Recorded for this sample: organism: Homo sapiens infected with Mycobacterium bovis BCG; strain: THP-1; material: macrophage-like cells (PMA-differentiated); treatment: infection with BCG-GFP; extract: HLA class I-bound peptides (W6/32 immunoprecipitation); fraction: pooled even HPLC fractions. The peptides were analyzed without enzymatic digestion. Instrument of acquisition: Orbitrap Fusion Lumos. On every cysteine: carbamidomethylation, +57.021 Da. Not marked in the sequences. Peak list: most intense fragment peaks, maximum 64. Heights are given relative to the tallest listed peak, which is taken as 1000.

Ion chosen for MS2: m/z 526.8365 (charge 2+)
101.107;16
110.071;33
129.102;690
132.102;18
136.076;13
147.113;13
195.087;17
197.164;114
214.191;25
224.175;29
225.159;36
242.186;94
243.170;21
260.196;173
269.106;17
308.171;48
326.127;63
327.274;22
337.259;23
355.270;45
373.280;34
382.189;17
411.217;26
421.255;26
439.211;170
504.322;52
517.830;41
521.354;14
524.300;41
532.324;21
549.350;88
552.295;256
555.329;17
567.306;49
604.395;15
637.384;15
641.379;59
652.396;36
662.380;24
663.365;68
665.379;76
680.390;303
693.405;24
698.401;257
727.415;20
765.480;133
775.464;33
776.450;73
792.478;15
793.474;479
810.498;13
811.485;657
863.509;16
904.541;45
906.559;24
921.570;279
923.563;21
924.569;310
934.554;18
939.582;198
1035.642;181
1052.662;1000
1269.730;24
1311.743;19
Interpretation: KIIGHMLKL
How sure: 0.99
Mods: none | Chemical formula: C49H89N13O10S | Theoretical neutral mass: 1051.6576 Da | Cleavages seen: 8 of 8 | Order not shown by the fragments: none
Peak identities: {"132.10": "y1", "260.20": "y2", "373.28": "y3", "504.32": "y4", "641.38": "y5", "698.40": "y6", "811.49": "y7", "924.57": "y8", "242.19": "b2", "355.27": "b3", "549.35": "b5", "680.39": "b6", "793.47": "b7", "921.57": "b8", "243.17": "y2-NH3", "224.18": "b2-H2O", "225.16": "b2-NH3", "337.26": "b3-H2O", "532.32": "b5-NH3", "662.38": "b6-H2O", "663.37": "b6-NH3", "775.46": "b7-H2O", "776.45": "b7-NH3", "904.54": "b8-NH3", "101.11": "a1", "214.19": "a2", "327.27": "a3", "521.35": "a5", "652.40": "a6", "765.48": "a7", "517.83": "prec-H2O²⁺", "1052.66": "prec", "195.09": "internal GH", "269.11": "internal HM", "308.17": "internal IGH", "326.13": "internal GHM", "382.19": "internal HML", "421.26": "internal IIGH", "439.21": "internal IGHM", "110.07": "immonium H"}